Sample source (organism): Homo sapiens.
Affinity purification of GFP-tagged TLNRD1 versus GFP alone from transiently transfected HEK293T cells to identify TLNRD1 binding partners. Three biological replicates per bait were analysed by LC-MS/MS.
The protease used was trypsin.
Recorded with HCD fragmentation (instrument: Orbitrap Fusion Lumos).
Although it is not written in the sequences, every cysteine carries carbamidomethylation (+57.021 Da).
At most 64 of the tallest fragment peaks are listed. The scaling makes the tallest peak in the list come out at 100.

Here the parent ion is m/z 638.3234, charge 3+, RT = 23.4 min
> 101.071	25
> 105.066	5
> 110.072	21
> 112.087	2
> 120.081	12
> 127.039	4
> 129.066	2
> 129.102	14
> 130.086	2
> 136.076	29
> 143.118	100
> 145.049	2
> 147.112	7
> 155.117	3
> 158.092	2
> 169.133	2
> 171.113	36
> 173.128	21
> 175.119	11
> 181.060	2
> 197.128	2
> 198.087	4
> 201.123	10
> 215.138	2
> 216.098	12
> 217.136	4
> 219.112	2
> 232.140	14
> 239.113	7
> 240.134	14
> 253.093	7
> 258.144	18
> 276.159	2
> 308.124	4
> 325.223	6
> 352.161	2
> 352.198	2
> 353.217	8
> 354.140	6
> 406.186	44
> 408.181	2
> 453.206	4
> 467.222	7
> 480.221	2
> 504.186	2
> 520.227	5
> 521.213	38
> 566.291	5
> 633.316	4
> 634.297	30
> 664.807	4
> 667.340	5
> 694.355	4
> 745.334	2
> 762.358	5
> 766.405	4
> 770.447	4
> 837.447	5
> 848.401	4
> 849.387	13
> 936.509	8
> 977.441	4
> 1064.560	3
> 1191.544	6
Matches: none found
Neutral mass: 1911.948 Da